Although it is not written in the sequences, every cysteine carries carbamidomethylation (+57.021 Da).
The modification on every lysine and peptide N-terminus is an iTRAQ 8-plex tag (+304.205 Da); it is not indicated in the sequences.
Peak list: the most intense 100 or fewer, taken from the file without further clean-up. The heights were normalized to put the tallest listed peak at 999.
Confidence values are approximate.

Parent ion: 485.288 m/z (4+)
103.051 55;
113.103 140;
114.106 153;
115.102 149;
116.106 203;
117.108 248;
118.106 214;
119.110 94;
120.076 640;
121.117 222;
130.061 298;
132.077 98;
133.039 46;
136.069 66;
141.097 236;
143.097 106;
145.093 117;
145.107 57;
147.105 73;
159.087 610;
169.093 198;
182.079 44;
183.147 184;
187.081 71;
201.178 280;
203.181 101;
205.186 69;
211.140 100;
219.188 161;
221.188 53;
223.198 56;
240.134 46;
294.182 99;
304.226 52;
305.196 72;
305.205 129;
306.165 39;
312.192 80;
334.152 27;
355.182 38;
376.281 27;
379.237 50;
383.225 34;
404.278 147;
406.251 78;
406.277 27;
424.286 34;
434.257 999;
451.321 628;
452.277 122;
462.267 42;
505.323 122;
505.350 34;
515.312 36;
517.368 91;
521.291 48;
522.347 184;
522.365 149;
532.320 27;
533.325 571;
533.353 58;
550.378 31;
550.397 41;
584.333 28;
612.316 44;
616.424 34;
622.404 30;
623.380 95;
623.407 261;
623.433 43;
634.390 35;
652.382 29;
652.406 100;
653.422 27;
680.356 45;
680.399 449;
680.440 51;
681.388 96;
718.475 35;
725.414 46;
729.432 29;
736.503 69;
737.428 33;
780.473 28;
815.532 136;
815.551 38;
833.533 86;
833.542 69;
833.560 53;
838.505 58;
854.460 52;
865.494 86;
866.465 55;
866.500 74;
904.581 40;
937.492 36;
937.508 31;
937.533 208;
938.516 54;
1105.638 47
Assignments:
| m/z | ion |
|---|---|
| 451.321 | y1+ +K |
| 522.347 | y2+ +A |
| 623.407 | y3+ +T |
| 736.503 | y4+ +L |
| 833.542 | y5+ +P |
| 904.581 | y6+ +A |
| 434.257 | b1+ +E |
| 533.325 | b2+ +V |
| 680.399 | b3+ +F |
| 866.465 | b4+ +W |
| 937.508 | b5+ +A |
| 718.475 | y4-H2O+ |
| 815.532 | y5-H2O+ |
| 515.312 | b2-H2O+ |
| 505.323 | a2+ |
| 652.406 | a3+ |
| 240.134 | internal APA |
| 294.182 | internal PLT-H2O |
| 312.192 | internal PLT |
| 379.237 | internal PAPL |
| 113.103 | reporter |
| 114.106 | reporter |
| 115.102 | reporter |
| 116.106 | reporter |
| 117.108 | reporter |
| 118.106 | reporter |
| 119.110 | reporter |
| 121.117 | reporter |
Candidate peptides:
1) EVFWAPAPLTAK (confidence 0.99)
Modifications: only the fixed ones | Molecular formula: C79[13C]14H144N20[15N]2O22 | Bonds covered: 11 of 11 | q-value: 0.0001 | Order not shown by the fragments: none

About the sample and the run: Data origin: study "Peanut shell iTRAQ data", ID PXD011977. Derived from Arachis hypogaea. Experimental condition: run type: fraction series; material: shell; extract: high-pH reversed-phase peptide fraction; itraq channels: mixed treatment conditions. Cleaved with trypsin. Run on TripleTOF 5600.